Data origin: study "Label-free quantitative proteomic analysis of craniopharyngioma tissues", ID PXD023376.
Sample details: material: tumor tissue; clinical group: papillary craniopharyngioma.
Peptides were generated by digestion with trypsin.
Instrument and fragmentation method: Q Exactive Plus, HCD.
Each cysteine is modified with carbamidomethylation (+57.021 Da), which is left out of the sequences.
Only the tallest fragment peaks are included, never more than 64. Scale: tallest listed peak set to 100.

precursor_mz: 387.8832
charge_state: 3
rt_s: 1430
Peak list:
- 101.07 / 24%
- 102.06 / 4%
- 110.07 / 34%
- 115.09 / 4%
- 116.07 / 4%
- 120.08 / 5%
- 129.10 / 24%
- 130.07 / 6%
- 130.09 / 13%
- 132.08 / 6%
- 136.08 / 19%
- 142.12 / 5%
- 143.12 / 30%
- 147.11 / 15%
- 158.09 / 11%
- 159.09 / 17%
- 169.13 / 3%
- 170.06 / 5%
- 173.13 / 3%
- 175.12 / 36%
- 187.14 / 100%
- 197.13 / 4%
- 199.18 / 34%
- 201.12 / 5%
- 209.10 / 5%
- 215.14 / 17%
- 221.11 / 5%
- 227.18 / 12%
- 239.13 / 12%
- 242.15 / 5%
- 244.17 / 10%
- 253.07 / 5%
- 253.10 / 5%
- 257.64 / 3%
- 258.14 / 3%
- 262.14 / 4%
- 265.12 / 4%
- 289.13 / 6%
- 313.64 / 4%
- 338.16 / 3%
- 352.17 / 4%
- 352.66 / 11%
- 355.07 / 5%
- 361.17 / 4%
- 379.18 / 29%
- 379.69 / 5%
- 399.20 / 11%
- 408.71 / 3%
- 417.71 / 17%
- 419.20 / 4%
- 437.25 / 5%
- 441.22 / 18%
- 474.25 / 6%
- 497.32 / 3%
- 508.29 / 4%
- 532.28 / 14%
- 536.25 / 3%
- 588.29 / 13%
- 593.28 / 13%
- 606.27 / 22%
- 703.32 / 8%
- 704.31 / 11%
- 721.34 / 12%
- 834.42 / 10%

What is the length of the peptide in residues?
It contains 10 residues.

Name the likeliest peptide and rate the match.
TLLLQGHHDK, 0.99

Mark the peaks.
y1 = 147.11 | y2 = 262.14 | y3 = 399.20 | y4 = 536.25 | y5 = 593.28 | y6 = 721.34 | y6++ = 361.17 | y7 = 834.42 | y7++ = 417.71 | y8++ = 474.25 | b2 = 215.14 | y1-H2O = 129.10 | y1-NH3 = 130.09 | y6-H2O = 703.32 | y6-NH3 = 704.31 | y6-H2O++ = 352.17 | y6-NH3++ = 352.66 | y7-H2O++ = 408.71 | b2-H2O = 197.13 | a2 = 187.14 | internal LL-CO = 199.18 | internal LL = 227.18 | internal LQ = 242.15 | immonium Q = 101.07 | immonium H = 110.07